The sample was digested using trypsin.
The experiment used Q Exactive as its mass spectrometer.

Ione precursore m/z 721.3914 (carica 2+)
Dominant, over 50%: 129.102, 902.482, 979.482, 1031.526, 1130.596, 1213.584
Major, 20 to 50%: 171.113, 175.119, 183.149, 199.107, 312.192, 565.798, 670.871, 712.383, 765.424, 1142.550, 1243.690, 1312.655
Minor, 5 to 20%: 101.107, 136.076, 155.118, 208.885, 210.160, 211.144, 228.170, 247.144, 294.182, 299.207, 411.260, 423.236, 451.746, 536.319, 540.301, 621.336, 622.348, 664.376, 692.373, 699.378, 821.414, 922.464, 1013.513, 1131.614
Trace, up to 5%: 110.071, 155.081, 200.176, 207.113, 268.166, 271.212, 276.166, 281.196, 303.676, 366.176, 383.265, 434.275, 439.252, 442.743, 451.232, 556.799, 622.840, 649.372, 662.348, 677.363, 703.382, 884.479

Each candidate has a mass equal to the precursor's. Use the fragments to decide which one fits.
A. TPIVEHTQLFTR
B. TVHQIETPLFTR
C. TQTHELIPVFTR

A - TPIVEHTQLFTR. The b and y ion matches total 19 for A, 6 for B and 4 for C.

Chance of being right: 99%
Fragment assignments: 110.07 is H immonium | 171.11 is a2 | 175.12 is y1 | 183.15 is int PI-CO | 199.11 is b2 | 211.14 is int PI | 276.17 is y2 | 294.18 is b3-H2O | 312.19 is b3 | 366.18 is int VEH | 383.27 is a4 | 411.26 is b4 | 423.24 is y3 | 439.25 is int PIVE | 442.74 is y7-H2O++ | 451.75 is y7++ | 536.32 is y4 | 540.30 is b5 | 556.80 is y9-H2O++ | 565.80 is y9++ | 622.35 is y10++ | 662.35 is y11-NH3++ | 664.38 is y5 | 670.87 is y11++ | 677.36 is b6 | 712.38 is precursor-H2O++ | 765.42 is y6 | 884.48 is y7-H2O | 902.48 is y7 | 1013.51 is y8-H2O | 1031.53 is y8 | 1130.60 is y9 | 1243.69 is y10
Probably mixed in: KVAYGTEAGLFER (2+, m/z 720.88): 228.17 is b2 | 299.21 is b3 | 451.23 is y3 | 621.34 is y5 | 692.37 is y6 | 821.41 is y7 | 922.46 is y8 | 979.48 is y9 | 1142.55 is y10 | 1213.58 is y11 | 1312.66 is y12